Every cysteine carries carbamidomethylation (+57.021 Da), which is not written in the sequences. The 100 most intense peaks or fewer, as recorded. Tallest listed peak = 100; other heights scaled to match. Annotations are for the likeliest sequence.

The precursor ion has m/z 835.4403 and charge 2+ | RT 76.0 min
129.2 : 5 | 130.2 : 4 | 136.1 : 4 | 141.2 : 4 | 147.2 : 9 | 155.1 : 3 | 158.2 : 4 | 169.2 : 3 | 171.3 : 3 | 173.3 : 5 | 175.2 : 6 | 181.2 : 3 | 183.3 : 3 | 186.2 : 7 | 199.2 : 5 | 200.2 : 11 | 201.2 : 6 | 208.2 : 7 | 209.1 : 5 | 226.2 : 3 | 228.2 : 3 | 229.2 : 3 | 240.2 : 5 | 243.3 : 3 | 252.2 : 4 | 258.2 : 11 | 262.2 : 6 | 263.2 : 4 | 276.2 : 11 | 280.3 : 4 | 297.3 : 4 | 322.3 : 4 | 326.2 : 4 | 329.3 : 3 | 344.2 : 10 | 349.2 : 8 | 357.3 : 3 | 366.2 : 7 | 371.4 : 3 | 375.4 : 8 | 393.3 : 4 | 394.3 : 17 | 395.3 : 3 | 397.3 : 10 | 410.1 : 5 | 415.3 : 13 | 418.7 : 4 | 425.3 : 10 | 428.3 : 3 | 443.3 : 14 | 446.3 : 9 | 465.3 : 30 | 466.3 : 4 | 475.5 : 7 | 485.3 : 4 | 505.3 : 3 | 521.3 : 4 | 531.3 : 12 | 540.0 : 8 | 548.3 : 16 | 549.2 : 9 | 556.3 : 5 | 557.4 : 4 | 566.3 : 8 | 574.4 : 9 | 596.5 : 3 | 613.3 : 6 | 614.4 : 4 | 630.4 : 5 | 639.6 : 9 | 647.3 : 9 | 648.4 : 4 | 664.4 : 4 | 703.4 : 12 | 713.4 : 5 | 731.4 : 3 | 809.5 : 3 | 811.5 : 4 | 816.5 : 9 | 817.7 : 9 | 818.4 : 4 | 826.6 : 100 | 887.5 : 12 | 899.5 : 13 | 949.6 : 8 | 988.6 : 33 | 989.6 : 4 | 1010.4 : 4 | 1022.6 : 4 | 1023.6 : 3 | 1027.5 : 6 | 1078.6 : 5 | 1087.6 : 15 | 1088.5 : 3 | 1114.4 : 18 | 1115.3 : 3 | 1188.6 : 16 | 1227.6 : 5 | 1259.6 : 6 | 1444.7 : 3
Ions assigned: 147.2 is y(1) +K, 276.2 is y(2) +E, 375.4 is y(3) +V, 446.3 is y(4) +A, 574.4 is y(5) +Q, 703.4 is y(6) +E, 816.5 is y(7) +I, 887.5 is y(8) +A, 988.6 is y(9) +T, 1087.6 is y(10) +V, 1188.6 is y(11) +T, 1259.6 is y(12) +A, 630.4 is y(12)++, 1444.7 is y(14) +AN, 226.2 is b(2) +QP, 297.3 is b(3) +A, 129.2 is y(1)-H2O, 258.2 is y(2)-H2O, 357.3 is y(3)-H2O, 428.3 is y(4)-H2O, 556.3 is y(5)-H2O, 208.2 is b(2)-H2O, 280.3 is b(3)-NH3, 393.3 is b(4)-H2O, 394.3 is b(4)-NH3, 465.3 is b(5)-NH3, 566.3 is b(6)-NH3, 664.4 is b(7)-H2O, 949.6 is b(10)-H2O, 1078.6 is b(11)-H2O, 826.6 is p-H2O++, 395.3 is b(4)-NH3 13C, 466.3 is b(5)-NH3 13C, 989.6 is y(9) 13C, 1088.5 is y(10) 13C
Rank 1: QPANATVTAIEQAVEK (0.99)
Mods: none; Elemental formula: C71H120N20O26; Monoisotopic mass: 1668.8683 Da; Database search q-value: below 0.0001

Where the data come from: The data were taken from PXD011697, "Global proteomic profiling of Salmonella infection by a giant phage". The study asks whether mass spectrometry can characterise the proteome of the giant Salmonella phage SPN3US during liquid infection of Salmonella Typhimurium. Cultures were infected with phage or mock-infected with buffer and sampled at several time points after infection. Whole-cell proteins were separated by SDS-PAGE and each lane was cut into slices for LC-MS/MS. Proteolytic enzyme: trypsin. Data acquired on Orbitrap Fusion Lumos. Expect fragment mass errors of up to 0.5 m/z.